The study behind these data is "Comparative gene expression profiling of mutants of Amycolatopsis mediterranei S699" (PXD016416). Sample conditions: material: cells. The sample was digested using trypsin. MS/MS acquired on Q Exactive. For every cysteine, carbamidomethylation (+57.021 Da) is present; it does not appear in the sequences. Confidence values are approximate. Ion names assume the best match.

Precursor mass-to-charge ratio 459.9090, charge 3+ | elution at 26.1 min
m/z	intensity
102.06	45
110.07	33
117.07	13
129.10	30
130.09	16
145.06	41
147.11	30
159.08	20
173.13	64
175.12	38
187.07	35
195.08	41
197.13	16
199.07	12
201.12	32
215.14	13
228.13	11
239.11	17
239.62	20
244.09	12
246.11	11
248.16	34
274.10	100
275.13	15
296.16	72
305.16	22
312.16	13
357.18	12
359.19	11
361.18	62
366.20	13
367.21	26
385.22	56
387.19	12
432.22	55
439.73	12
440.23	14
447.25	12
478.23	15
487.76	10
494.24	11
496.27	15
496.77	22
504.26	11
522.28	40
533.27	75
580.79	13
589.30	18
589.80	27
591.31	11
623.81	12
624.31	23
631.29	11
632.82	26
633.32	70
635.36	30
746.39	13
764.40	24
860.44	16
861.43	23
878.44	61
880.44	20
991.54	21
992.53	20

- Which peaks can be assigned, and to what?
  y1 147.11, y2 248.16, y3 385.22, y4 522.28, y5 635.36, y6 764.40, y7 878.44, y7 2+ 439.73, y8 2+ 496.27, y10 2+ 589.30, y11 2+ 632.82, b2 201.12, b4 387.19, y1-H2O 129.10, y1-NH3 130.09, y3-H2O 367.21, y4-H2O 504.26, y6-H2O 746.39, y7-H2O 860.44, y10-NH3 2+ 580.79, y11-H2O 2+ 623.81, y11-NH3 2+ 624.31, a2 173.13, a4 359.19, SGE internal 274.10, EIN internal 357.18, NELH internal 494.24, imm E 102.06, imm H 110.07

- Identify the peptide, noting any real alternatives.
  ISGEINELHHTK
Match probability: 0.99
Runners-up: none in contention

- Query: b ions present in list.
  b2 and b4.

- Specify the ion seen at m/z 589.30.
  Peak at m/z 589.30, assigned y10 2+: the last 10 residues (GEINELHHTK), charge 2+.

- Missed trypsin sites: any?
  No, none.